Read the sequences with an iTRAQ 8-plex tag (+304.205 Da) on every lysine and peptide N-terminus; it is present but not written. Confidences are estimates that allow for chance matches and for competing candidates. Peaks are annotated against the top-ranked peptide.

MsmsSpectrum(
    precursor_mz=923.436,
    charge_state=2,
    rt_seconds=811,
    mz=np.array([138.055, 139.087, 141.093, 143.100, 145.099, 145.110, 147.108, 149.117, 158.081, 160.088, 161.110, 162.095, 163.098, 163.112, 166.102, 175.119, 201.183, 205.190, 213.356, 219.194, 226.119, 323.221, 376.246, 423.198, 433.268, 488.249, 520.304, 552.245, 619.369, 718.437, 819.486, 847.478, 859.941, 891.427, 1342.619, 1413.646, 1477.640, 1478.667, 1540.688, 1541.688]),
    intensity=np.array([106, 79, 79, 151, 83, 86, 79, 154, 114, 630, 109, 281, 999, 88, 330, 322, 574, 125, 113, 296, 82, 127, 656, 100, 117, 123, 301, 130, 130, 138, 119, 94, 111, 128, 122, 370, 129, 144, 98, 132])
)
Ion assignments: y1 175.119 | y3 423.198 | y4 552.245 | b1 376.246 | b2 433.268 | b3 520.304 | b4 619.369 | b5 718.437 | b6 847.478 | a6 819.486 | p-CH4SO++ 891.427
Proposed peptides:
1. AGSVVEM[+15.9949]QGDEM[+15.9949]TR (0.99)
Theoretical neutral mass: 1844.8551 Da; Explained intensity: 27%; Bonds covered: 9 of 13; Measured neutral mass: 1844.857 Da

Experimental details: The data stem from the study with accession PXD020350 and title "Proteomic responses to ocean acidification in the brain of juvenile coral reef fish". The specimen is from Acanthochromis polyacanthus. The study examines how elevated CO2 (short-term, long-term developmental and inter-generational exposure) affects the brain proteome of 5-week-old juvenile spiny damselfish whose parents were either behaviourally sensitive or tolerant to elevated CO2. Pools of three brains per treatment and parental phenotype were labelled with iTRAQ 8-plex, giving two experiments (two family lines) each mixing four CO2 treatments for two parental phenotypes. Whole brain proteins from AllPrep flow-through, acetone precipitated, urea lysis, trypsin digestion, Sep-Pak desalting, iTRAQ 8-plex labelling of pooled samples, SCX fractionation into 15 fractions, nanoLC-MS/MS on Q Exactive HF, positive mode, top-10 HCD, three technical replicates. Conditions of this sample: material: whole brain; time: juvenile, 5 weeks old; extract: protein, tryptic peptides, SCX fractionated; mixed channels: control and elevated CO2 (short-term, long-term, inter-generational) for sensitive and tolerant parental phenotypes. Proteolysis: trypsin. Spectra were acquired on Q Exactive HF.